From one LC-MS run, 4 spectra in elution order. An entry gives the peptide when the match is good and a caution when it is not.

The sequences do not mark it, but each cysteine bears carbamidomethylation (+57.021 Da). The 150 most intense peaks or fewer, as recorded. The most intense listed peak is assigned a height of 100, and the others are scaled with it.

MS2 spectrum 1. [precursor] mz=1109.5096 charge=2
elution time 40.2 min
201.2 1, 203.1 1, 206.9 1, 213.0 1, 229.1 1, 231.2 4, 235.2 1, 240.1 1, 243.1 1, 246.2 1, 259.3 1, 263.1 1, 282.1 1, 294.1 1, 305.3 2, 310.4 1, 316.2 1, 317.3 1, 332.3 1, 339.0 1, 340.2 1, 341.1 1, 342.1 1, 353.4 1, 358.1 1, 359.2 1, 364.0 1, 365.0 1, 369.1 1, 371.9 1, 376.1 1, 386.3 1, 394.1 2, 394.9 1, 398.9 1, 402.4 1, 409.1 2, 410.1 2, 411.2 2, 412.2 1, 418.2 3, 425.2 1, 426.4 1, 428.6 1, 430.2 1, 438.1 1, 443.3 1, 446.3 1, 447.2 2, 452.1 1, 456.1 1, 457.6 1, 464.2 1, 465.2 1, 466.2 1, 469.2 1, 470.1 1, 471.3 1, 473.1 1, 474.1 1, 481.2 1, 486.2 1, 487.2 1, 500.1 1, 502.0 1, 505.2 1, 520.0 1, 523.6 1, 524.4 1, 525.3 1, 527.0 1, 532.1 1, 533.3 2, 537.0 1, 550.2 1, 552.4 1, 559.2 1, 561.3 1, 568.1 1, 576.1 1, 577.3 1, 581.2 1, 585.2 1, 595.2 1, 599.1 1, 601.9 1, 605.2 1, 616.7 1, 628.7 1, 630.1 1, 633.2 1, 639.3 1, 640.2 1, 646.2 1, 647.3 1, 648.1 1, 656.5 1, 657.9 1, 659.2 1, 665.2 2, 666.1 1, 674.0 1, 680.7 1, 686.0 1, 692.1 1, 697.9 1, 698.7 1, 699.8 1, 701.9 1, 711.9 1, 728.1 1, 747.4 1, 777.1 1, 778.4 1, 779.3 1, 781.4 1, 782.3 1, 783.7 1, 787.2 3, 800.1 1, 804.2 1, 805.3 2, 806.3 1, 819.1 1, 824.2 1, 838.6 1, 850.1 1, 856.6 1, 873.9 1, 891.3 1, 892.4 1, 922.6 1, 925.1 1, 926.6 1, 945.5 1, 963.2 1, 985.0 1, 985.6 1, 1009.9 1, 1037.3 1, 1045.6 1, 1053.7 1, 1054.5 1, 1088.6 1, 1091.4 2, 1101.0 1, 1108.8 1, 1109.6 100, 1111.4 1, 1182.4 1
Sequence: TEYAETEPNEQFIQQDFK picked at isotope +1, 99%
Modified residues: none
Share of listed intensity explained: 7%
Bond coverage: 9 of 17
Measured neutral mass: 2217.005 Da (M+1 peak)
Residues the ladder does not order: T1-E2, E5-E7, P8-N9, E10-F12, F17-K18
Labelled peaks: 294.1 (y2 +FK) | 409.1 (y3 +D) | 665.2 (y5 +QQ) | 778.4 (y6 +I) | 1182.4 (y9 +EQF) | 231.2 (b2 +TE) | 394.1 (b3 +Y) | 465.2 (b4 +A) | 824.2 (b7 +ETE) | 213.0 (b2-H2O) | 376.1 (b3-H2O) | 447.2 (b4-H2O) | 203.1 (a2) | 666.1 (y5 13C)

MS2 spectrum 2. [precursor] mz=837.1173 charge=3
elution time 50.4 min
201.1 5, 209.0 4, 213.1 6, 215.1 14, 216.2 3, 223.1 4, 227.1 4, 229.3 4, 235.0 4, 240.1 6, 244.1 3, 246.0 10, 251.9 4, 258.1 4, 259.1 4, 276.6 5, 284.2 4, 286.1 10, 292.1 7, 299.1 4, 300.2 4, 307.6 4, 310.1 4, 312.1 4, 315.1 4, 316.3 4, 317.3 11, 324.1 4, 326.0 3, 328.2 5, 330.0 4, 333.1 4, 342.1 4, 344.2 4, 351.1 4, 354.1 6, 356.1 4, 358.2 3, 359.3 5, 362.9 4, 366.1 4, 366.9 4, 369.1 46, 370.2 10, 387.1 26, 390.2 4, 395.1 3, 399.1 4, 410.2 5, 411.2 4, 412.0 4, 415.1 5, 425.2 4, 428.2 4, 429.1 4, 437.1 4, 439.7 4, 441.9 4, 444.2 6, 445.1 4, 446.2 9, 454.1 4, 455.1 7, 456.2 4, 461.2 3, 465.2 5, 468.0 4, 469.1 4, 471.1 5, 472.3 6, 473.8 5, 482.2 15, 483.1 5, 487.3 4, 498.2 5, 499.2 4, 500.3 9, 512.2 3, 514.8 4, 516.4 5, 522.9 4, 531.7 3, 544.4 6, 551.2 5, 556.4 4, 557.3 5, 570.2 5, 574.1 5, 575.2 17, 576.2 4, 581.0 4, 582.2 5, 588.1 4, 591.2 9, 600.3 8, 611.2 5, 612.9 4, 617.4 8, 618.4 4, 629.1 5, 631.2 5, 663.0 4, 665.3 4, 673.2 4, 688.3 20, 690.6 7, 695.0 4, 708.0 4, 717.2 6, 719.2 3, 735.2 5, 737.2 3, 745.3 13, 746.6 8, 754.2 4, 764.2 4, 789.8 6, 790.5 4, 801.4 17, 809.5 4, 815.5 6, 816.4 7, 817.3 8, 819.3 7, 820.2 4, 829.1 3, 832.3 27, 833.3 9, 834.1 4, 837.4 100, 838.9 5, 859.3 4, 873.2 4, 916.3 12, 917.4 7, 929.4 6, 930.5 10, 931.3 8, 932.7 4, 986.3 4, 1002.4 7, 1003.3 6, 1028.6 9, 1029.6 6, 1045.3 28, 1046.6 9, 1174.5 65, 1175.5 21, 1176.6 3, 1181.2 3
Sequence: AYGLNK[Butyryl]VIVSTYQAVSGAGNEAVK, 85%
Modified residues: butyrylation on K6
Share of listed intensity explained: 18%
Bond coverage: 16 of 23
From protein: Aspartate-semialdehyde dehydrogenase (asd, Q04797)
Protein's organism: Bacillus subtilis
Measured neutral mass: 2508.330 Da
Residues the ladder does not order: A1-Y2, L4-K6, S10-Y12, G19-N20, V23-K24
Labelled peaks: 246.0 (y2 +VK) | 317.3 (y3 +A) | 446.2 (y4 +E) | 617.4 (y6 +GN) | 688.3 (y7 +A) | 745.3 (y8 +G) | 832.3 (y9 +S) | 1002.4 (y11 +AV) | 235.0 (b2 +AY) | 292.1 (b3 +G) | 717.2 (b6 +LNK[Butyryl]) | 816.4 (b7 +V) | 929.4 (b8 +I) | 1028.6 (b9 +V) | 690.6 (b12 2+ +STY) | 789.8 (b14 2+ +QA) | 387.1 (b4-H2O) | 618.4 (y6 13C) | 833.3 (y9 13C) | 1029.6 (b9 13C)

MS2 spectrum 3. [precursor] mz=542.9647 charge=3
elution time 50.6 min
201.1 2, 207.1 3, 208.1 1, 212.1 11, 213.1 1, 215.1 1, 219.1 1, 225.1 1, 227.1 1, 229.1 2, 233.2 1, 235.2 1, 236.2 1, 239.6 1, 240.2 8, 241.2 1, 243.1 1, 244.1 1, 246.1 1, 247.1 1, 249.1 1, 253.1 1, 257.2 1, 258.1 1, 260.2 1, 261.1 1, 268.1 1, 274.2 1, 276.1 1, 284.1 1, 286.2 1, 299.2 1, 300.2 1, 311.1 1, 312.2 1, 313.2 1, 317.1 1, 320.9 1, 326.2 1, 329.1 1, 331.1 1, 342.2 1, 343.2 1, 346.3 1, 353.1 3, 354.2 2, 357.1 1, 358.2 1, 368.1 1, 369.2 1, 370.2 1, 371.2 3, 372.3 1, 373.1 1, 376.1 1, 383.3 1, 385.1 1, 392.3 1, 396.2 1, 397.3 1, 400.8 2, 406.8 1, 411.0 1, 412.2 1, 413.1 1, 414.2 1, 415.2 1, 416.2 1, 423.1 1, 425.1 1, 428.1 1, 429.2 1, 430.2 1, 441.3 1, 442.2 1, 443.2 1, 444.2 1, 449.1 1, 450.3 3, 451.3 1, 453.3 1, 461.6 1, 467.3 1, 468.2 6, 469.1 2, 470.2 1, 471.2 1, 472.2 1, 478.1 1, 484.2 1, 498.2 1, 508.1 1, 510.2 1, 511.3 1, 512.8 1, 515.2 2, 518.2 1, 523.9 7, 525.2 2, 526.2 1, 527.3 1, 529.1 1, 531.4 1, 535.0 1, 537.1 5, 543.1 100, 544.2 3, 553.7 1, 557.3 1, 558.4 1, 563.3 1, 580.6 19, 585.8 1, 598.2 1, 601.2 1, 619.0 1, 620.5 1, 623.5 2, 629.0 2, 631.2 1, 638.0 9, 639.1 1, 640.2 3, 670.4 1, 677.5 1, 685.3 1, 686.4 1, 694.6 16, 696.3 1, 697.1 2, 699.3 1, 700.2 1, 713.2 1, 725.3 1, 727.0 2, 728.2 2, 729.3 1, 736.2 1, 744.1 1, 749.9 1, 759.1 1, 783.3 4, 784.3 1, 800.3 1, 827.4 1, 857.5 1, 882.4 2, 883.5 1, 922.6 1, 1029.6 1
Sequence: QE[Dehydrated]LDLFVCLRPVR, 75% or QELD[Dehydrated]LFVCLRPVR, 10%
The peaks do not settle the modification site.
Measured neutral mass: 1625.872 Da
Labelled peaks for the first candidate: 274.2 (y2 +VR) | 371.2 (y3 +P) | 640.2 (y5 +LR) | 400.8 (y6 2+ +C) | 450.3 (y7 2+ +V) | 523.9 (y8 2+ +F) | 580.6 (y9 2+ +L) | 638.0 (y10 2+ +D) | 694.6 (y11 2+ +L) | 240.2 (b2 +QE[Dehydrated]) | 353.1 (b3 +L) | 468.2 (b4 +D) | 728.2 (b6 +LF) | 827.4 (b7 +V) | 727.0 (b12 2+) | 783.3 (y6-NH3) | 882.4 (y7-NH3) | 212.1 (a2) | 537.1 (parent-H2O 3+) | 372.3 (y3 13C) | 469.1 (b4 13C) | 729.3 (b6 13C) | 784.3 (y6-NH3 13C) | 883.5 (y7-NH3 13C)

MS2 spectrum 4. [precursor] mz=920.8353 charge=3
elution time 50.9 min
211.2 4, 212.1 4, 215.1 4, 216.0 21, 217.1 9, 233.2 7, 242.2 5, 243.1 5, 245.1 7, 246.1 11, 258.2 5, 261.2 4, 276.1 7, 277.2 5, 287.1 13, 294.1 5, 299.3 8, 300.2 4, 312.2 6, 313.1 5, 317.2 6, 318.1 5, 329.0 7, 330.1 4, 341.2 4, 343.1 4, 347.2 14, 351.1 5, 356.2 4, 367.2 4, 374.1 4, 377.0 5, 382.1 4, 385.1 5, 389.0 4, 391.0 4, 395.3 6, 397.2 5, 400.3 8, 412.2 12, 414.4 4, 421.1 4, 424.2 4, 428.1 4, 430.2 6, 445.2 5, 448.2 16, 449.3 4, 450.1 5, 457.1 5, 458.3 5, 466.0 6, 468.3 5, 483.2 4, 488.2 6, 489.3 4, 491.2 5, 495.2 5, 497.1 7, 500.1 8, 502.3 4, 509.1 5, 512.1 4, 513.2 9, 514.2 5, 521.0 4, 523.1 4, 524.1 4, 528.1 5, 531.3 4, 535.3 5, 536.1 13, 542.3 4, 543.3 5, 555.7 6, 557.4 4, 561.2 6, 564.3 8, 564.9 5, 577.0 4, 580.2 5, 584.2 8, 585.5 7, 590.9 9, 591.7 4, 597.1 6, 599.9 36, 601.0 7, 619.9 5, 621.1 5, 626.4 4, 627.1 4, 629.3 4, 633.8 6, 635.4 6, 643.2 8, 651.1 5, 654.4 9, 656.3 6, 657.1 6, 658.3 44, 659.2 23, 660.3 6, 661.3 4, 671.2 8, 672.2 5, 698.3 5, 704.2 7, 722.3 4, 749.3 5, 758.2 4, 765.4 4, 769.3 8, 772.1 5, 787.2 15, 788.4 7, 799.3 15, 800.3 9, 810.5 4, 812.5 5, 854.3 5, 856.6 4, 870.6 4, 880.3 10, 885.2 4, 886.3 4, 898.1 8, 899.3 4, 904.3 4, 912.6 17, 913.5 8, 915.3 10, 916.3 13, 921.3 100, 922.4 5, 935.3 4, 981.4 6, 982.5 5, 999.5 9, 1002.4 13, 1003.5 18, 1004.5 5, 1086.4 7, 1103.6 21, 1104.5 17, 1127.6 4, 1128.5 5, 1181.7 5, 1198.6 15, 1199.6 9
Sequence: KLGLTASQISQALMSQTSQEPLTTVK, 99%
Modified residues: none
Share of listed intensity explained: 30%
Bond coverage: 17 of 25
From protein: Swarming motility protein SwrC (swrC, O31501)
Protein's organism: Bacillus subtilis
Measured neutral mass: 2759.484 Da
Residues the ladder does not order: K1-L2, G3-L4, A6-Q8, M14-S15, S18-Q19, P21-L22, V25-K26
Labelled peaks: 246.1 (y2 +VK) | 347.2 (y3 +T) | 448.2 (y4 +T) | 658.3 (y6 +PL) | 787.2 (y7 +E) | 1002.4 (y9 +SQ) | 1103.6 (y10 +T) | 242.2 (b2 +KL) | 412.2 (b4 +GL) | 513.2 (b5 +T) | 799.3 (b8 +ASQ) | 912.6 (b9 +I) | 999.5 (b10 +S) | 1127.6 (b11 +Q) | 1198.6 (b12 +A) | 599.9 (b12 2+) | 656.3 (b13 2+ +L) | 765.4 (b15 2+ +MS) | 449.3 (y4 13C) | 659.2 (y6 13C) | 788.4 (y7 13C) | 800.3 (b8 13C) | 913.5 (b9 13C) | 1104.5 (y10 13C) | 1199.6 (b12 13C)

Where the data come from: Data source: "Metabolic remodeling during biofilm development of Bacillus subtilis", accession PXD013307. The specimen is from Bacillus subtilis subsp. subtilis NCIB 3610 = ATCC 6051 = DSM 10. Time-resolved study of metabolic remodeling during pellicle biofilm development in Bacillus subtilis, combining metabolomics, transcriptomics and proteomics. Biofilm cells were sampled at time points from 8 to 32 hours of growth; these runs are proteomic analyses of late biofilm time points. Sample details: strain: NCIB 3610; material: pellicle biofilm cells; time: 28 h. Cleaved with trypsin. Fragmentation mode: HCD. Fragment m/z values are accurate only to about 0.5.